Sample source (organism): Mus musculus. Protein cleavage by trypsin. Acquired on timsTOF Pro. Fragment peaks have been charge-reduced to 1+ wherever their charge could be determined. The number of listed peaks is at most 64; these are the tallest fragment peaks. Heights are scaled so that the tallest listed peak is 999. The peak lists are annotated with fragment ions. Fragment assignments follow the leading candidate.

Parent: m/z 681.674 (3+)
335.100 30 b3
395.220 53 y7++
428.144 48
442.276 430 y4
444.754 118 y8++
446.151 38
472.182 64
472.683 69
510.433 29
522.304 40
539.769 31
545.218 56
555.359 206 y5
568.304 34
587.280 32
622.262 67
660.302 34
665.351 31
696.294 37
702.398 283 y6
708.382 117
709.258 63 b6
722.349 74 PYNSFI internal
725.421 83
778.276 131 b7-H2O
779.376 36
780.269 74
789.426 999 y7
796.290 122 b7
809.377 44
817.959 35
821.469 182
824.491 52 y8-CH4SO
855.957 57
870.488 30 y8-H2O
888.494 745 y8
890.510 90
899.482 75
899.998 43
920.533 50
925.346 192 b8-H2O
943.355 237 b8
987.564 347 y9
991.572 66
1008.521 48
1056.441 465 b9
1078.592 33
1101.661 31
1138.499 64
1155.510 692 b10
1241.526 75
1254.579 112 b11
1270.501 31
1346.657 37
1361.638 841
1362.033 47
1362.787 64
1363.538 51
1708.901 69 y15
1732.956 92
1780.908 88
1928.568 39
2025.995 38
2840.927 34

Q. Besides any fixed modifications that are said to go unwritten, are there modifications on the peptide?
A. Yes. The peptide carries the following: carbamidomethylation on C2 and oxidation on M13.

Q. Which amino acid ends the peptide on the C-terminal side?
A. Residue: arginine (R).

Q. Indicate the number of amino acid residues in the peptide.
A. The peptide has 18 residues.

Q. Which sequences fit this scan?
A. {"SC[+57.0215]SPYNSFIVVSM[+15.9949]LPAVR": "99%"}

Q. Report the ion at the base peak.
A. The signal at m/z 789.426 corresponds to y7, namely the last 7 residues (SMLPAVR), charge 1+.

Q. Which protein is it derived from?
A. Low-density lipoprotein receptor-related protein 2 (Lrp2, A2ARV4), residues 2058 to 2075.

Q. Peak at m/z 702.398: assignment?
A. For m/z 702.398, the assignment is y6: the last 6 residues (MLPAVR), charge 1+.